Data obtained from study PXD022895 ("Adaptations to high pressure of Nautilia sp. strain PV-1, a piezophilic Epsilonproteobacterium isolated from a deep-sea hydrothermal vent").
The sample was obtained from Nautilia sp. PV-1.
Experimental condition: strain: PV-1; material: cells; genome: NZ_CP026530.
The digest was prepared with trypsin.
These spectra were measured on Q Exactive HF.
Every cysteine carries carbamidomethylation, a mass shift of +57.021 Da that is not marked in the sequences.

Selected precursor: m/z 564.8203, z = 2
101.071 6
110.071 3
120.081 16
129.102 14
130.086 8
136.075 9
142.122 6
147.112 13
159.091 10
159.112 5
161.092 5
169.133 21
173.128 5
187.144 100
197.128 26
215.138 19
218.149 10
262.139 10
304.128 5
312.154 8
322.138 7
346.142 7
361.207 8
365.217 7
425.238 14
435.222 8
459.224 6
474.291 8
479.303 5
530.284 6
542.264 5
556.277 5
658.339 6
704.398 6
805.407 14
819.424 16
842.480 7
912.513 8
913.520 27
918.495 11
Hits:
1. (+26)-LGLDMVIVDK, 0.90
Backbone bonds with an ion: 8 of 9 | Protein: Ribose-phosphate pyrophosphokinase (prs, B9L802) | Neutral mass: 1127.626 Da | Residues whose order the peaks leave open: L1-G2
Assignments: {"y1": 147.112, "y2": 262.139, "y3": 361.207, "y4": 474.291, "y6": 704.398, "y7": 819.424, "b2": 197.128, "b4": 425.238, "b5": 556.277, "y1-18": 129.102, "y1-17": 130.086, "a2": 169.133, "int DMV": 346.142, "int LDMV": 459.224}